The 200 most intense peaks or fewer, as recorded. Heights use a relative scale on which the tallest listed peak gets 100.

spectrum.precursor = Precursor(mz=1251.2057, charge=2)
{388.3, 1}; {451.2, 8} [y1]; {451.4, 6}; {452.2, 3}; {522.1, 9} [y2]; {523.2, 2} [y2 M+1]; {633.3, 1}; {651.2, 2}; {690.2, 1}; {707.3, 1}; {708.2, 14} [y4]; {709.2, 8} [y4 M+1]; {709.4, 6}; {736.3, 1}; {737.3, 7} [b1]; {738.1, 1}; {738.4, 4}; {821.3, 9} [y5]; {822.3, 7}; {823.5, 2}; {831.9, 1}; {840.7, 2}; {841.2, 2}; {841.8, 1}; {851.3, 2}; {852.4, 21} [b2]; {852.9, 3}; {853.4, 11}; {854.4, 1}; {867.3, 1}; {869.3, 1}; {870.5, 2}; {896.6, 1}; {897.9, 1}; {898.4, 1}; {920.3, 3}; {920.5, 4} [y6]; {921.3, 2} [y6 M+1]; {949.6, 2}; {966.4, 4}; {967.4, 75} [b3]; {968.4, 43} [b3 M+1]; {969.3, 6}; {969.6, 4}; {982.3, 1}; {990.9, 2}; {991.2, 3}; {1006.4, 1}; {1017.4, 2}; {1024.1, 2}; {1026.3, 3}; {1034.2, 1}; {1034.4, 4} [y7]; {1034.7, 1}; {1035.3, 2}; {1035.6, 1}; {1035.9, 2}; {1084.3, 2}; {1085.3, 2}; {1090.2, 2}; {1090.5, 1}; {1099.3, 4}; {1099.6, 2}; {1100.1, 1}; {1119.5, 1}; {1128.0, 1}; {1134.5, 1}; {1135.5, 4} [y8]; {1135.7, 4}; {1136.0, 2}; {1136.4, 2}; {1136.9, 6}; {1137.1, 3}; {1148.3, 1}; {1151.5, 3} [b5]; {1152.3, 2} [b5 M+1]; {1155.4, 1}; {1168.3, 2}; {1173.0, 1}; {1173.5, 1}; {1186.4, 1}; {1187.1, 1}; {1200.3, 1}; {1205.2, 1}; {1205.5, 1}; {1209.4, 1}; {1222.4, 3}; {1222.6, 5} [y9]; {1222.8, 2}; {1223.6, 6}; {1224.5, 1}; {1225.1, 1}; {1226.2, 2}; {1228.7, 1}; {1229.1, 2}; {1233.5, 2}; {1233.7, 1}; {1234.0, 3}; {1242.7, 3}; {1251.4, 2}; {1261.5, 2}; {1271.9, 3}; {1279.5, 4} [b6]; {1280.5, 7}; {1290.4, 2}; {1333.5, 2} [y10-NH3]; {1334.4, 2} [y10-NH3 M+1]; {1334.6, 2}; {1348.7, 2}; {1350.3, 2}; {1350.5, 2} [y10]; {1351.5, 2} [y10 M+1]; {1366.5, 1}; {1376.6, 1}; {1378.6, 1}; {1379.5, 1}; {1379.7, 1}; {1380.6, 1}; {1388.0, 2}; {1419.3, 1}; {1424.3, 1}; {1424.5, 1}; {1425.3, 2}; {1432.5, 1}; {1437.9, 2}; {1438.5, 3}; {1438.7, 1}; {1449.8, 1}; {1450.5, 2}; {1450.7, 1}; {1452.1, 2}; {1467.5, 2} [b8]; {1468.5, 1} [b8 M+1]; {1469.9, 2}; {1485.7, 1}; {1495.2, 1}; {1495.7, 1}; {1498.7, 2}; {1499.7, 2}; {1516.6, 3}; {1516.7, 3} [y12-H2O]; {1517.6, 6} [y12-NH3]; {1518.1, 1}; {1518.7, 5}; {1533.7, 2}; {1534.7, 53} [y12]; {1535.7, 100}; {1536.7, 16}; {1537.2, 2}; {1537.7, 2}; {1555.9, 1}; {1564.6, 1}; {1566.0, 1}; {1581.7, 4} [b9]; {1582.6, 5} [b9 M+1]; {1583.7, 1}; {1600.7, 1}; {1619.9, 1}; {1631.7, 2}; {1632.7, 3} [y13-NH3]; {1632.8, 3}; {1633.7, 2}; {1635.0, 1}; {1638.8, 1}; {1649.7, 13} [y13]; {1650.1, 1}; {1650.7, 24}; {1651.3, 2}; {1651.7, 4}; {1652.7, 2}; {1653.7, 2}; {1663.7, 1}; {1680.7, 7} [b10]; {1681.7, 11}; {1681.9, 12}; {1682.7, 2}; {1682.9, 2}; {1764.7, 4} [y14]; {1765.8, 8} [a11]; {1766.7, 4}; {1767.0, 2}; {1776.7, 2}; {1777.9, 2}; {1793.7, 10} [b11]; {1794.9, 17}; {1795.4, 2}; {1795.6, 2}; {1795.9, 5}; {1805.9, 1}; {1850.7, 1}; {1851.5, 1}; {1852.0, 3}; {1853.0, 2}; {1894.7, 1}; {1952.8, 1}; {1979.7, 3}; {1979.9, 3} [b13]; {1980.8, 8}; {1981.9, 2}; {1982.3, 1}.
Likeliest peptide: (tmtpro)-K(tmtpro)DDPSQSTNVLGEAK(tmtpro), 0.99
PTMs: a TMTpro tag on the N-terminus, a TMTpro tag on K1 and a TMTpro tag on K15
Elemental formula: C89[13C]21H184N22[15N]6O36
Calculated mass: 2500.3955 Da
Mass error: +0.6 ppm
Share of listed intensity explained: 41%
Backbone bonds with an ion: 12 of 14
Protein match: Immunoglobulin G-binding protein A (spa, P38507)
Residues: 130-144
Neutral mass: 2500.397 Da

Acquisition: Material from Homo sapiens was analysed. Digestion protease: trypsin. Setup: Orbitrap Fusion Lumos, CID. Fragment tolerance: 0.5 m/z.